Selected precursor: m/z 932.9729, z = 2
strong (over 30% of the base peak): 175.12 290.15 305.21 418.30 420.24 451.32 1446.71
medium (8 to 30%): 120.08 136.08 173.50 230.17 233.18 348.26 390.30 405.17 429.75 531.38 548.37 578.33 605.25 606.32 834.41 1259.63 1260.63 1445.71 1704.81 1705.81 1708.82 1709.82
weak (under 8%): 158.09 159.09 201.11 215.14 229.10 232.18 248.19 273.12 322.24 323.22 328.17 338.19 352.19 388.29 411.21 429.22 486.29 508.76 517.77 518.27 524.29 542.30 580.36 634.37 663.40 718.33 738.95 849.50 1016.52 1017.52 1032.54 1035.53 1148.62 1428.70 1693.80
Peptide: (+304.21)-DWPMVTLIAEDDR (99%)
Modified residues: a TMTpro tag on the N-terminus
Molecular formula: C76[13C]7H130N18[15N]2O26S
Precursor mass error: -2.6 ppm
Explained intensity: 49%
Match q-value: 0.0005
Protein: ubiquitinyl hydrolase 1 (Otulin, B0BMY6)
Location: 327-339
Organism: Rattus norvegicus
Precursor neutral mass: 1863.931 Da
Order not fixed by the main ion series: P3-M4, V5-L7, A9-E10
Peak identities: y1-NH3 = 158.09 | Imm-W = 159.09 | y1 = 175.12 | int. PM-CO = 201.11 | int. TL = 215.14 | int. PM = 229.10 | y2-NH3 = 273.12 | y2 = 290.15 | whole tag = 305.21 | int. PMV = 328.17 | y3 = 405.17 | b1 = 420.24 | int. PMVT = 429.22 | int. PMVTL = 542.30 | a2 = 578.33 | y5 = 605.25 | b2 = 606.32 | y6 = 718.33 | b4 = 834.41 | b6-H2O = 1016.52 | b6-H2O 13C = 1017.52 | y11 = 1259.63 | y12 = 1445.71

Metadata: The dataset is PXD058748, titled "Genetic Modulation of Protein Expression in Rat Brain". Biological source: Rattus norvegicus. Protease: trypsin. The peptide ions were fragmented by HCD; the mass spectrometer was Orbitrap Fusion.